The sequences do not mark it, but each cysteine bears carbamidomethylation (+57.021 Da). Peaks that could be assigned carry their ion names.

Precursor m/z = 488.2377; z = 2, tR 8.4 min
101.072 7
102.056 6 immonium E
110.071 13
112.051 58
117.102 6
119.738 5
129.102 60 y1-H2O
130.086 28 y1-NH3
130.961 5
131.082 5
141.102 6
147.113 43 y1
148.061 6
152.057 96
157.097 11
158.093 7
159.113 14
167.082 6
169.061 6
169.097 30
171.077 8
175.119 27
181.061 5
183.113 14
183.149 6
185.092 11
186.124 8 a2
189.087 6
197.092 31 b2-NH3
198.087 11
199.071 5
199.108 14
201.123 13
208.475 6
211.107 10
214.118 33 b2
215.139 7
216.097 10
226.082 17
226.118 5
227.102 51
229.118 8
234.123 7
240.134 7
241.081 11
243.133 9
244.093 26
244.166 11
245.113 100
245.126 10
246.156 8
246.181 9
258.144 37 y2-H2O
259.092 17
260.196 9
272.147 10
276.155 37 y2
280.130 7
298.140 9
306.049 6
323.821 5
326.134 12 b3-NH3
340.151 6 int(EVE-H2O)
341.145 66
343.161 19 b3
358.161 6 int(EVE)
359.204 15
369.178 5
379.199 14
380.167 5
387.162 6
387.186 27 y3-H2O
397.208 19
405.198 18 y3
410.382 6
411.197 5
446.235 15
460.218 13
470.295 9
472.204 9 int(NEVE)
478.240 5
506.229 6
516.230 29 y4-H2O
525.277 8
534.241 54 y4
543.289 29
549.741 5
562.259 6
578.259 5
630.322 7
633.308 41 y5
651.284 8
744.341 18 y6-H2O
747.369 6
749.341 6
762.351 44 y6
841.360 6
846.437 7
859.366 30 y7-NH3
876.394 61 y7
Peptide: VNEVEEEK (90%)
Modified residues: none | Elemental formula: C40H66N10O18 | Theoretical neutral mass: 974.4557 Da | Bonds covered: 7 of 7 | Neutral mass: 974.461 Da | Residues whose order the peaks leave open: none

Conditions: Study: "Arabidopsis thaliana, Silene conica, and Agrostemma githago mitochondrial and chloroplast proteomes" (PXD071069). Conditions of this sample: organism: Arabidopsis thaliana; strain: Col-0; material: purified chloroplasts from rosette leaves; time: about 9 weeks after sowing; medium: potting mix, short day (10 h light); extract: PreOmics iST lysis, S-trap tryptic digest. Proteolytic enzyme: trypsin. The mass spectrometer used was Q Exactive HF, with HCD as the fragmentation method.